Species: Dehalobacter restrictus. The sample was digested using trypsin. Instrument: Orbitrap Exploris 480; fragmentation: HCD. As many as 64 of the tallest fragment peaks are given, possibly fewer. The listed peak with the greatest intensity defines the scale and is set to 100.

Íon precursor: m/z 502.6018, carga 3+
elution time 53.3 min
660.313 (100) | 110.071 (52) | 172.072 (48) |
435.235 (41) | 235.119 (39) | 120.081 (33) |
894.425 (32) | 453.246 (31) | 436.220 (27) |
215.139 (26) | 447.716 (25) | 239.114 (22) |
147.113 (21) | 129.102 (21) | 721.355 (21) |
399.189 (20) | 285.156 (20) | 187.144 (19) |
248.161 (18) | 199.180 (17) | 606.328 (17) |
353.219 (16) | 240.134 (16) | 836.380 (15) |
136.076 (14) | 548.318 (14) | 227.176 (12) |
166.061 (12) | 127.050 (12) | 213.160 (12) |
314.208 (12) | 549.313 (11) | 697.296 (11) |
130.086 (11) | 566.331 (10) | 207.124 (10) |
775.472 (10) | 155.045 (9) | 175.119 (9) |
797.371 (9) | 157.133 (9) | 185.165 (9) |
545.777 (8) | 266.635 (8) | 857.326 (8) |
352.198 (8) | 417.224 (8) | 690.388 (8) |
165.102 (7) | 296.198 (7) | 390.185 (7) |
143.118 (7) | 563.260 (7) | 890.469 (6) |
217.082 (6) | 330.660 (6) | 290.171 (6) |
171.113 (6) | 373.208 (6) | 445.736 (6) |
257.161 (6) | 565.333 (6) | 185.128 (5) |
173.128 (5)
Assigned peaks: 175.12 [y(1) +R] | 563.26 [y(5)] | 660.31 [y(6) +P] | 330.66 [y(6)++] | 797.37 [y(7) +H] | 399.19 [y(7)++] | 894.43 [y(8) +P] | 447.72 [y(8)++] | 172.07 [b(2) +GN] | 285.16 [b(3) +L] | 390.19 [y(7)-H2O++] | 545.78 [y(10)-H2O++] | 155.05 [b(2)-NH3] | 257.16 [a(3)] | 110.07 [imm H]
Candidate: GNLILTPHPGEMAR
Confidence: almost certain, 99%
Bonds covered: 7 of 13 | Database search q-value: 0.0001 | Protein match: Bifunctional NAD(P)H-hydrate repair enzyme (nnrD, A0A857DJ22) | Location: 386-399 | Stretches of unproven order: G1-N2, I4-T6, G10-A13